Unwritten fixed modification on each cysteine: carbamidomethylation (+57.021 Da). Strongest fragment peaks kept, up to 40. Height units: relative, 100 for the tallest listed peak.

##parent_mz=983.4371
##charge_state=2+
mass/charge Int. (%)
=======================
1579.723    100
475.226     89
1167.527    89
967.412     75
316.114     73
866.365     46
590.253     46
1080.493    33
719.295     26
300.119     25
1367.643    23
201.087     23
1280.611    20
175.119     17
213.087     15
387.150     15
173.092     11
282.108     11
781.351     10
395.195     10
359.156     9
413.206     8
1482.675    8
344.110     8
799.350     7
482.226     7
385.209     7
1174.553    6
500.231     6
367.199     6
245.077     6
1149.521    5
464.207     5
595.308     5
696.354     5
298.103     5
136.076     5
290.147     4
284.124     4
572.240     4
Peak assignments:
- 175.119: y1 +R
- 290.147: y2 +D
- 475.226: y4 +GQ
- 590.253: y5 +N(deam)
- 719.295: y6 +E
- 866.365: y7 +F
- 967.412: y8 +T
- 1080.493: y9 +L
- 1167.527: y10 +S
- 1280.611: y11 +L
- 1367.643: y12 +S
- 1482.675: y13 +D
- 1579.723: y14 +P
- 201.087: b2 +AE
- 316.114: b3 +D
- 387.150: b4 +A
- 799.350: b8
- 572.240: y5-H2O
- 1149.521: y10-H2O
- 298.103: b3-H2O
- 173.092: a2
- 359.156: a4
- 213.087: int PD
- 245.077: int ED
- 282.108: int PDS-H2O
- 284.124: int DAP
- 300.119: int PDS
- 413.206: int PDSL
Assignment: AEDAPDSLSLTFEN(deam)GQDR (confident)
Precursor mass error: -0.2 ppm; Bonds covered: 15 of 17; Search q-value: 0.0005

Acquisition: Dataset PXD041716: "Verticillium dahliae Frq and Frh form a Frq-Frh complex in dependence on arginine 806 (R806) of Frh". Organism of origin: Verticillium dahliae JR2. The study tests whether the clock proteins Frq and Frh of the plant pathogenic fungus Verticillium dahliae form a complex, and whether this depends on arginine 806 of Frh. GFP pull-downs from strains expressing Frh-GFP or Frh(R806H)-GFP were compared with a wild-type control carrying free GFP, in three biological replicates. Digestion: trypsin. The spectra were recorded on Q Exactive HF. The software merged each recognised isotope cluster into one peak at charge 1.